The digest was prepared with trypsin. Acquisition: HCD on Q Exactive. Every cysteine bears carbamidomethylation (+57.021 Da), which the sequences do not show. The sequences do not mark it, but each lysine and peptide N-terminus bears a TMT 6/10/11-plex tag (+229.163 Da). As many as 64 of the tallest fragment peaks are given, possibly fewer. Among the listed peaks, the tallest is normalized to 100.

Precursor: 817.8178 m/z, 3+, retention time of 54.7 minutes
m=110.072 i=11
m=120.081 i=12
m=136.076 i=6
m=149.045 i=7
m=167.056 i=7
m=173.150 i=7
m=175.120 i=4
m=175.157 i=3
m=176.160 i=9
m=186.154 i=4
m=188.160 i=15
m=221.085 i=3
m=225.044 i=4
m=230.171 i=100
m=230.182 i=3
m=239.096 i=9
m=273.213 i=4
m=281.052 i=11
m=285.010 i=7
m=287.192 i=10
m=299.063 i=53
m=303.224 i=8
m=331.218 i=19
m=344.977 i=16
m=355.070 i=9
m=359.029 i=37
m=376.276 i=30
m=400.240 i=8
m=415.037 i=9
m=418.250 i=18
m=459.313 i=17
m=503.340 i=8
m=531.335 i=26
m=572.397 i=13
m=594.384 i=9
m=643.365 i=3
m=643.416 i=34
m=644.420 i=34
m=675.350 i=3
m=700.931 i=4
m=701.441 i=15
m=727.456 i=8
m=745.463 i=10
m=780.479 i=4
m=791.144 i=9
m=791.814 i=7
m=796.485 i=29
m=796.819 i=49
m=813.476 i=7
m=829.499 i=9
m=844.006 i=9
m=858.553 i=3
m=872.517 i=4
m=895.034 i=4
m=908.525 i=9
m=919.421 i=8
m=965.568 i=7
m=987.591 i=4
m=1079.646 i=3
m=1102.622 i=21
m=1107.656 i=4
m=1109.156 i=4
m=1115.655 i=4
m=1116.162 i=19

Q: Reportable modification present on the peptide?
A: Yes, specifically oxidation on M14.

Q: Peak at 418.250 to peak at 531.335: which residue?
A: Gap 113.085: leucine or isoleucine (L/I), residue mass 113.084.

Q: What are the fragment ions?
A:
ion	m/z
cleaved tag	230.171
a1+	303.224
b1+	331.218
y1+	376.276
b2-H2O+	400.240
b2+	418.250
y2-CH4SO+	459.313
a3+	503.340
b3+	531.335
y3-CH4SO+	572.397
b4+	644.420
y4-CH4SO+	701.441
b5-H2O+	727.456
b5+	745.463
parent-CH4SO+++	796.485
parent-CH4SO+++ isotope	796.819
y5-CH4SO+	829.499
b11++	844.006
b6+	858.553
b12++	908.525
b7+	987.591
b8+	1102.622

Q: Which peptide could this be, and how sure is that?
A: TSLLTLEDVKQELM(+15.99)K
Assignment confidence: 0.99

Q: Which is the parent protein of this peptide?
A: ATP-dependent RNA helicase DHX29 (Dhx29, Q6PGC1), residues 1168 to 1182.